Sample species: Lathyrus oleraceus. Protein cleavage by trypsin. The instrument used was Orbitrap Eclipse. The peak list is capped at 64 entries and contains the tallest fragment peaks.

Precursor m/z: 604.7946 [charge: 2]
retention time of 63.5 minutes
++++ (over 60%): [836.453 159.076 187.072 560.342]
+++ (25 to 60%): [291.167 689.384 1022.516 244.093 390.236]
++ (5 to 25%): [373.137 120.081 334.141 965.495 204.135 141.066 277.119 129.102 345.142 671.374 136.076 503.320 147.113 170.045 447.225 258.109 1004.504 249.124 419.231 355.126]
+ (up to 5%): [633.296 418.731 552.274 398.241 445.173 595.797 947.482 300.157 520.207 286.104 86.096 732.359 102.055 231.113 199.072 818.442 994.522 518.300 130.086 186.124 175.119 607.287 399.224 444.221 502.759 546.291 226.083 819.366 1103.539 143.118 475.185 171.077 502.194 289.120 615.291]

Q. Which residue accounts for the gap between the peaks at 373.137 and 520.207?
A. The spacing comes out at 147.070. That corresponds to phenylalanine (F), residue mass 147.068.

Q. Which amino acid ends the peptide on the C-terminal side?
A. It is lysine (K).

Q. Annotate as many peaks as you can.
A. y8+ (836.453), a2+ (159.076), b2+ (187.072), y6+ (560.342), y3+ (291.167), y7+ (689.384), y10+ (1022.516), b3+ (244.093), y4+ (390.236), b4+ (373.137), F immonium (120.081), internal GEF (334.141), y9+ (965.495), y2+ (204.135), internal EF (277.119), y1-H2O+ (129.102), a4+ (345.142), y7-H2O+ (671.374), y5+ (503.320), y1+ (147.113), internal FEGL (447.225), internal AGE (258.109), y10-H2O+ (1004.504), internal EF-CO (249.124), b4-H2O+ (355.126), y8++ (418.731), y9-H2O+ (947.482), internal EGL (300.157), b5+ (520.207), L/I immonium (86.096), E immonium (102.055), y8-H2O+ (818.442), y1-NH3+ (130.086), y2-H2O+ (186.124), internal EGLV (399.224), y10-H2O++ (502.759), b3-H2O+ (226.083), b5-H2O+ (502.194)

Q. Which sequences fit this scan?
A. DAGEFEGLVSGK
Assignment confidence: 99%

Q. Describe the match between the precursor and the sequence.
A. Expected m/z 604.7933; deviation +2.1 ppm.